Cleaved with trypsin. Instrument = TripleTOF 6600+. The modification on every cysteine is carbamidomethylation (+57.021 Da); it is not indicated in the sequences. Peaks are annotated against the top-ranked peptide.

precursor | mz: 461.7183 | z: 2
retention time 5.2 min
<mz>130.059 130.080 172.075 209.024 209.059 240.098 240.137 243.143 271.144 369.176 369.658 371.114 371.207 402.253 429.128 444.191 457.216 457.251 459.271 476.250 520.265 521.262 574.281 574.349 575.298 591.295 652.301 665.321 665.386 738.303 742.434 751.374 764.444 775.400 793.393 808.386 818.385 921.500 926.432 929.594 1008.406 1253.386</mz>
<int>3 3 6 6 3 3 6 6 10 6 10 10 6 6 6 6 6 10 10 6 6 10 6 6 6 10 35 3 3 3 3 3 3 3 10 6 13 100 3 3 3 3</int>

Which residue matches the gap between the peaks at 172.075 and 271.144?
A difference of 99.069 is observed; it matches valine (V), residue mass 99.068.

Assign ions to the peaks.
m/z 172.075: b2
m/z 243.143: a3
m/z 271.144: b3
m/z 521.262: y5
m/z 652.301: y6
m/z 751.374: y7
m/z 808.386: y8

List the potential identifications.
NGVMGTESK
Confidence: very strong, 99%

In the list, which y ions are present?
y5, y6, y7 and y8.

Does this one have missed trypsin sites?
None were missed.

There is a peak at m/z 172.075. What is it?
m/z 172.075 is b2: the first 2 residues (NG), charge 1+.

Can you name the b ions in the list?
b2 and b3.